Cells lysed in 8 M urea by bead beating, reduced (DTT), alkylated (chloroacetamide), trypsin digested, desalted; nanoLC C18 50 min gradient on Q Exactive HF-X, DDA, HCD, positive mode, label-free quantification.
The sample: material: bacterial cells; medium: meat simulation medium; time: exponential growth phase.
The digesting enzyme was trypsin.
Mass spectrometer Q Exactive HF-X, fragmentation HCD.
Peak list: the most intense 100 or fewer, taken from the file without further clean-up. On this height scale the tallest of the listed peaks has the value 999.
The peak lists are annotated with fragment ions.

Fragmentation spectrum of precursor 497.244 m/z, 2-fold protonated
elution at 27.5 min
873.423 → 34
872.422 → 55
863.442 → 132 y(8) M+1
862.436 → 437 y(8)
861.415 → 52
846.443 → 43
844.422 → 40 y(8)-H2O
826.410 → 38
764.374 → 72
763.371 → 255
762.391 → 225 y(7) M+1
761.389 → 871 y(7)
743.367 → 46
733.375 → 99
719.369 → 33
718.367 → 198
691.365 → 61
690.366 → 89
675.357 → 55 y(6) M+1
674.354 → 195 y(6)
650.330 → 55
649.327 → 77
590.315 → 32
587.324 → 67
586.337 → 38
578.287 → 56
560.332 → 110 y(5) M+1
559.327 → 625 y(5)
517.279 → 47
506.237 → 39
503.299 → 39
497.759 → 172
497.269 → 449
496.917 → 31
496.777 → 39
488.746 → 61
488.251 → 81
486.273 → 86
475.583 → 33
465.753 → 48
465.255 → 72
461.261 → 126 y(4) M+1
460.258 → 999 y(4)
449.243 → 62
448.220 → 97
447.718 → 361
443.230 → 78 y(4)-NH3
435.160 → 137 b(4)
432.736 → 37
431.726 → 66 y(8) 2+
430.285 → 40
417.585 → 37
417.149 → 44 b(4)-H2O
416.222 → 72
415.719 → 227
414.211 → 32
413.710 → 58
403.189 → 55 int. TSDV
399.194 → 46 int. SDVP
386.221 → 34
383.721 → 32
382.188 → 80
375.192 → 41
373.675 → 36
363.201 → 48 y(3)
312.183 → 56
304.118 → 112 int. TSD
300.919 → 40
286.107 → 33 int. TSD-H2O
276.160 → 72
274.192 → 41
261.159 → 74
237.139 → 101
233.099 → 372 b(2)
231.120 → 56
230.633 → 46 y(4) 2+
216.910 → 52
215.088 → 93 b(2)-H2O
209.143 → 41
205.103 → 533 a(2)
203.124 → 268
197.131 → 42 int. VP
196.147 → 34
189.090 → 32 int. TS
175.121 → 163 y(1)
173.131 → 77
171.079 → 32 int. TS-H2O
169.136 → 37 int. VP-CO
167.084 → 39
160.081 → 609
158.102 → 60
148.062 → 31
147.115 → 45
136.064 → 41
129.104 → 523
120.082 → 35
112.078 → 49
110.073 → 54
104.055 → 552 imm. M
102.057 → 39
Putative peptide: MTSDVPSTR 0.99
PTMs: none
Matched intensity: 50%
Bonds covered: 7 of 8
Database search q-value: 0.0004
Organism: Carnobacterium maltaromaticum
Measured neutral mass: 992.473 Da